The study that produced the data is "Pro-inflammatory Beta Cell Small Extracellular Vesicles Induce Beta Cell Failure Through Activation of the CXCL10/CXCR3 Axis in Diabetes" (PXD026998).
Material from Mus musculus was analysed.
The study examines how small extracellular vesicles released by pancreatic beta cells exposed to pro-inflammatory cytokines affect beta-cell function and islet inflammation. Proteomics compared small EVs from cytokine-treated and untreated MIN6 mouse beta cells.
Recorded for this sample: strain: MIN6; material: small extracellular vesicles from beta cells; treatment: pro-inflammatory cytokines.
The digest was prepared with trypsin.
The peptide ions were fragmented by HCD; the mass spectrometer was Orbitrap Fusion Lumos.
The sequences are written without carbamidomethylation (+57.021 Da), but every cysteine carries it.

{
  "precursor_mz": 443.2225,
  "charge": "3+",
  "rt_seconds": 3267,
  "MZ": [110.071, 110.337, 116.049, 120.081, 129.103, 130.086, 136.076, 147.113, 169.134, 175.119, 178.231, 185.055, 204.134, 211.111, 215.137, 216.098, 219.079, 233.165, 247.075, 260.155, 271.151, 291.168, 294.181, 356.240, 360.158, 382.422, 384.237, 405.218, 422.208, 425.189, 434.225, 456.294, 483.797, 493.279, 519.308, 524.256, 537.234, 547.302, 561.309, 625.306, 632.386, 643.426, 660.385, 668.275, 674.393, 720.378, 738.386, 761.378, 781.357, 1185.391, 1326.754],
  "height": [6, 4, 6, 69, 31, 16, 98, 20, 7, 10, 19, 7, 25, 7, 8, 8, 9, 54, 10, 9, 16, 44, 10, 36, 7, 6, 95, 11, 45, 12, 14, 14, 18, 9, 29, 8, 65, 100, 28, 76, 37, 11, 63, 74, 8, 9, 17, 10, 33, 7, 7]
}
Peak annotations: [(129.103, "y_1-18"), (130.086, "y_1-17"), (136.076, "imm Y"), (147.113, "y_1"), (204.134, "y_2"), (219.079, "MS internal"), (247.075, "MD internal"), (271.151, "b_2"), (291.168, "y_3"), (356.240, "a_3"), (360.158, "LMD internal"), (384.237, "b_3"), (422.208, "y_4"), (519.308, "a_4"), (537.234, "y_5"), (547.302, "b_4"), (632.386, "a_5"), (660.385, "b_5"), (668.275, "y_6"), (781.357, "y_7")]
Best candidate: RNIYLMDMSGK [0.99]
Modified residues: none; Chemical formula: C56H94N16O17S2; Monoisotopic mass: 1326.6424 Da; Bond coverage: 9 of 10; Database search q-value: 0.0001; Species: Mus musculus; Precursor neutral mass: 1326.646 Da